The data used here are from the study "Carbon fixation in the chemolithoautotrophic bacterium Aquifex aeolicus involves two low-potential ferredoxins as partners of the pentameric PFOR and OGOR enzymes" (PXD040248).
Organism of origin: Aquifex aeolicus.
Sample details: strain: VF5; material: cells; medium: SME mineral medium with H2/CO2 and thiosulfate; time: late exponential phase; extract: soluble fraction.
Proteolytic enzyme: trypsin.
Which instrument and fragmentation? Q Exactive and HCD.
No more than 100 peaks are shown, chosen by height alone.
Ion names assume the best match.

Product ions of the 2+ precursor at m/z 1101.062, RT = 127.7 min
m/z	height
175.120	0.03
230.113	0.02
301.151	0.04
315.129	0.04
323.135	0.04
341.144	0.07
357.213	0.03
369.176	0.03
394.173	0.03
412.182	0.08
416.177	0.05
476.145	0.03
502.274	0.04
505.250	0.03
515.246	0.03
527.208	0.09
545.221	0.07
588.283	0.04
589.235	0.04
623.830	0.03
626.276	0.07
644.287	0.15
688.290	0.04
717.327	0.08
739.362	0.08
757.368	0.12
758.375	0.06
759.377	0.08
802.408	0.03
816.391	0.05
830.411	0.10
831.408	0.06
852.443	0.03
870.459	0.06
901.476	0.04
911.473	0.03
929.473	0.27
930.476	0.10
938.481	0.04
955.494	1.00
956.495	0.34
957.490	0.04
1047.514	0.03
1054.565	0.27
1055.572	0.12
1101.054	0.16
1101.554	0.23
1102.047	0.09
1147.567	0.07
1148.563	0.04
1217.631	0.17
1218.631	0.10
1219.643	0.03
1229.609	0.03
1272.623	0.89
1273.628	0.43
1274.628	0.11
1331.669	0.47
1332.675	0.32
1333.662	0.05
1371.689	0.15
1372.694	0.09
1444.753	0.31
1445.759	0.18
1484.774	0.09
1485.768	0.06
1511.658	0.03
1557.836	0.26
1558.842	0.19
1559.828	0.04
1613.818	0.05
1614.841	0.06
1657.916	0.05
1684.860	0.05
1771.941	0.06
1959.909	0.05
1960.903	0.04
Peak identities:
- y_1, 175.120
- internal-TQ, 230.113
- internal-TQA, 301.151
- internal-E[Carbamidomethyl]Q, 315.129
- b_3-18, 341.144
- b_4-18, 412.182
- internal-TQAD, 416.177
- b_5-18, 527.208
- b_5, 545.221
- b_6-18, 626.276
- b_6, 644.287
- b_7-18, 739.362
- b_7, 757.368
- b_7 M+1, 758.375
- y_7, 759.377
- b_8-18, 852.443
- b_8, 870.459
- y_9-17, 938.481
- y_9, 955.494
- y_9 M+1, 956.495
- y_9 M+2, 957.490
- y_10, 1054.565
- y_10 M+1, 1055.572
- b_10, 1147.567
- b_10 M+1, 1148.563
- y_11, 1217.631
- y_11 M+1, 1218.631
- y_11 M+2, 1219.643
- b_11-17, 1229.609
- y_12, 1331.669
- y_12 M+1, 1332.675
- y_13, 1444.753
- y_13 M+1, 1445.759
- y_14, 1557.836
- y_14 M+1, 1558.842
- y_16, 1771.941
Candidates, best first:
1. ETQADVLINYVPVGAE[Carbamidomethyl]QAAR 25%